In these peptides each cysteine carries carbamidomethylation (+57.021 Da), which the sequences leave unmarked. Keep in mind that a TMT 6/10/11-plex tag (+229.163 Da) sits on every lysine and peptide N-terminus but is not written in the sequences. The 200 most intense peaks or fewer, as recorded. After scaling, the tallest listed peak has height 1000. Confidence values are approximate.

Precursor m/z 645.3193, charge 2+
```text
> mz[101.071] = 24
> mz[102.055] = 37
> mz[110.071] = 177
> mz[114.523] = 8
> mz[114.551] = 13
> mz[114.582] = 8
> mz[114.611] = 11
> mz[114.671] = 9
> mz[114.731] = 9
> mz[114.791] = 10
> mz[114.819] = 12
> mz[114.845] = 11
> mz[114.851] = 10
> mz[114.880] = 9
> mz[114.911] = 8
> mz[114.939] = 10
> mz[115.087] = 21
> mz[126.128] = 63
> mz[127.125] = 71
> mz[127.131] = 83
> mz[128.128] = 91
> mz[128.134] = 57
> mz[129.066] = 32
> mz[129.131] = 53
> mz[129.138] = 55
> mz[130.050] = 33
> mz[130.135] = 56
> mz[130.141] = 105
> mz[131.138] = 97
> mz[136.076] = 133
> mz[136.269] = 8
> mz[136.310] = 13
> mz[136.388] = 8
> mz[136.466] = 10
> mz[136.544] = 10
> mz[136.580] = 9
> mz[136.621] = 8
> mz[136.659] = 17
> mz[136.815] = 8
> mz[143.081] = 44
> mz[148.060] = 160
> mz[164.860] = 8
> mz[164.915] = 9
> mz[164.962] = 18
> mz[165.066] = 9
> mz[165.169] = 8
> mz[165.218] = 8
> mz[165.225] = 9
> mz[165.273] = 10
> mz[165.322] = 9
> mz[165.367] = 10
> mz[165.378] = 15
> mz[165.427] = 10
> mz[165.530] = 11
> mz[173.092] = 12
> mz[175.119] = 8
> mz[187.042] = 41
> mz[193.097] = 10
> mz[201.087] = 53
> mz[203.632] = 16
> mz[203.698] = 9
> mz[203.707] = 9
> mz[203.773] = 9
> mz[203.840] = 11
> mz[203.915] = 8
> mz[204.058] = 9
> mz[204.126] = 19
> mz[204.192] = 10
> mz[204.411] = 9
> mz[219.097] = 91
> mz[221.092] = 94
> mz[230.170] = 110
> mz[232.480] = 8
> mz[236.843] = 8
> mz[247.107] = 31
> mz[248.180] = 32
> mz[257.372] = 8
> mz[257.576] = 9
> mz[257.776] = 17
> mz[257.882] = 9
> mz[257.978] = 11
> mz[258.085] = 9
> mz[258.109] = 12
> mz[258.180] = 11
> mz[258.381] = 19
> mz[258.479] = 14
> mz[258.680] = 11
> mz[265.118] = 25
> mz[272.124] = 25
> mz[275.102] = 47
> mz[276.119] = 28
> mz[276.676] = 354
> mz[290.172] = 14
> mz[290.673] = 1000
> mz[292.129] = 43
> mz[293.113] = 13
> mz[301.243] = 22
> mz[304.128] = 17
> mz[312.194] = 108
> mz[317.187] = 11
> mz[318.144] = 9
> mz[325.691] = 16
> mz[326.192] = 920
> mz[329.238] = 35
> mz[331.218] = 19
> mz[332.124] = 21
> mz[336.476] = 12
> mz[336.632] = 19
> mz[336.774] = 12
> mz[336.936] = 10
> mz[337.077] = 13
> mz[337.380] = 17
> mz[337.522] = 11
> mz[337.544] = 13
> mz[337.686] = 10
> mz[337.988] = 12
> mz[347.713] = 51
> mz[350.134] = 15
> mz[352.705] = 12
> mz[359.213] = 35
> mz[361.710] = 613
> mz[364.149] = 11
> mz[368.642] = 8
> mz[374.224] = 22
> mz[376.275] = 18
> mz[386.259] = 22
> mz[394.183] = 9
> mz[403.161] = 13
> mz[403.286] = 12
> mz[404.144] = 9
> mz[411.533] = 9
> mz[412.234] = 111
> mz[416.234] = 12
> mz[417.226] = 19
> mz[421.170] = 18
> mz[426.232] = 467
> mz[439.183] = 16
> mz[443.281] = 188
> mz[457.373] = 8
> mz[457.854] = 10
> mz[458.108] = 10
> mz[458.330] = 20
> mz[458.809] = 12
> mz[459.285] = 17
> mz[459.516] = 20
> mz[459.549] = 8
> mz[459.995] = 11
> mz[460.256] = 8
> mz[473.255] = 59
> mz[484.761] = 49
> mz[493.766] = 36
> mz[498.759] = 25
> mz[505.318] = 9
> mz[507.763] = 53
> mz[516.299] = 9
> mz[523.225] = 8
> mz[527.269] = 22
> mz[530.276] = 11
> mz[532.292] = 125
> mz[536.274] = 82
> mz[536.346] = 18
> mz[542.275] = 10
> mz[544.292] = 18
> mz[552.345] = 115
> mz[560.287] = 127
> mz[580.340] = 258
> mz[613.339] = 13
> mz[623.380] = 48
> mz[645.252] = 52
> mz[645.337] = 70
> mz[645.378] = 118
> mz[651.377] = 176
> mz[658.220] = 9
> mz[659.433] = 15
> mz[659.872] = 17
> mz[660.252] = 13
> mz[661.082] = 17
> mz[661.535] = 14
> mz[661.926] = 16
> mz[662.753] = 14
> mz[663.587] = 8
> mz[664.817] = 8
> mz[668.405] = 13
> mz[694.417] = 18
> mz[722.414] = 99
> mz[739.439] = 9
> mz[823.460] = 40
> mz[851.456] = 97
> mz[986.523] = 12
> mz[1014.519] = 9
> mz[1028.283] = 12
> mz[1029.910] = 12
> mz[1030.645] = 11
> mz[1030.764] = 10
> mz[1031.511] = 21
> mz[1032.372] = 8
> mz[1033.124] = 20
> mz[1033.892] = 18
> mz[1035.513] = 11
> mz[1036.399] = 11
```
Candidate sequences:
1) VGGHAAEYGAE, 99%
Molecular formula: C53[13C]4H85N14[15N]O19 | Calculated mass: 1288.6251 Da | Precursor mass error: -0.8 ppm | Intensity explained: 58% | Backbone bonds with an ion: 10 of 10 | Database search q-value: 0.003 | Source protein: Hemoglobin subunit alpha (HBA, P01966) | Position in protein: 18-28 | Organism: Bos taurus | Neutral mass: 1288.624 Da | Termini: one end was not made by the enzyme
Fragment assignments:
internal GA-CO	101.07
imm. E	102.06
imm. H	110.07
internal AA-CO	115.09
tag reporter	126.13
tag reporter	127.13
tag reporter	127.13
tag reporter	128.13
tag reporter	128.13
internal GA	129.07
tag reporter	129.13
tag reporter	129.14
y1-H2O	130.05
tag reporter	130.14
tag reporter	130.14
tag reporter	131.14
imm. Y	136.08
internal AA	143.08
y1	148.06
internal YG-CO	193.10
y2-H2O	201.09
y2	219.10
internal YG	221.09
tag ion	230.17
y3-H2O	258.11
internal EY-CO	265.12
internal AAE	272.12
internal EY-H2O	275.10
y3	276.12
internal YGA	292.13
internal EY	293.11
a1	301.24
b5-H2O++	317.19
b5++	326.19
b1	329.24
internal EYG-H2O	332.12
internal EYG	350.13
b6-H2O++	352.71
b6++	361.71
internal AEY	364.15
b2	386.26
b7-H2O++	417.23
y4-H2O	421.17
b7++	426.23
y4	439.18
b3	443.28
b8-H2O++	498.76
b8++	507.76
b9-H2O++	527.27
b9++	536.27
a4	552.35
b4	580.34
a5	623.38
b5	651.38
a6	694.42
b6	722.41
a7	823.46
b7	851.46
a8	986.52
b8	1014.52

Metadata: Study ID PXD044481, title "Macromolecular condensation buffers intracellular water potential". This one is from Mus musculus. Conditions of this sample: material: primary lung fibroblasts; tmt channels: control, hypoosmotic, hyperosmotic, low temperature, high temperature (duplicates) mixed in one run. Enzyme used for proteolysis: trypsin. The instrument was Q Exactive, and the fragmentation method was HCD.